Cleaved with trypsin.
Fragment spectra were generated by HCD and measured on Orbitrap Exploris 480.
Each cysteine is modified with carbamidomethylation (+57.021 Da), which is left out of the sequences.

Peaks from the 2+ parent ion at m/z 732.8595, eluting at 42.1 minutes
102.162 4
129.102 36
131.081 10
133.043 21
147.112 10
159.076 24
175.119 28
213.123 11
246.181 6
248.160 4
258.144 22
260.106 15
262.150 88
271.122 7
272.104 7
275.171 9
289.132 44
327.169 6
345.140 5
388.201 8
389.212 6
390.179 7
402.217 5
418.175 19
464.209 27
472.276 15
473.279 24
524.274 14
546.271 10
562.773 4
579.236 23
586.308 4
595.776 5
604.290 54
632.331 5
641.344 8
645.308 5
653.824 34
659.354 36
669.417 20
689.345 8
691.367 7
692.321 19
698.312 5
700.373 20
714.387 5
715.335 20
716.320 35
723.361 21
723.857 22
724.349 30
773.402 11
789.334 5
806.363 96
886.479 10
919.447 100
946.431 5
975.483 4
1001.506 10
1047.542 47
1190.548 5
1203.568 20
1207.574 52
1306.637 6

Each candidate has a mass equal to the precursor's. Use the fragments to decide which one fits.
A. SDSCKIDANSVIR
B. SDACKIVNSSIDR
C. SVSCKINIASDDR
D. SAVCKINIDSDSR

The answer is D.

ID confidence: 99%
Interpreted peaks:
m/z 131.081: a2
m/z 133.043: C(cam) immonium
m/z 159.076: b2
m/z 175.119: y1
m/z 258.144: b3
m/z 260.106: internal VC
m/z 262.150: y2
m/z 289.132: internal CK
m/z 388.201: internal VCK
m/z 390.179: a4
m/z 402.217: internal CKI
m/z 418.175: b4
m/z 464.209: y4
m/z 524.274: y9++
m/z 546.271: b5
m/z 579.236: y5
m/z 595.776: y10-NH3++
m/z 604.290: y10++
m/z 641.344: b6-H2O
m/z 645.308: y11-NH3++
m/z 653.824: y11++
m/z 659.354: b6
m/z 689.345: y12++
m/z 692.321: y6
m/z 723.857: parent-H2O++
m/z 724.349: parent-NH3++
m/z 773.402: b7
m/z 789.334: y7-NH3
m/z 806.363: y7
m/z 886.479: b8
m/z 919.447: y8
m/z 1001.506: b9
m/z 1047.542: y9
m/z 1190.548: y10-NH3
m/z 1203.568: b11
m/z 1207.574: y10
m/z 1306.637: y11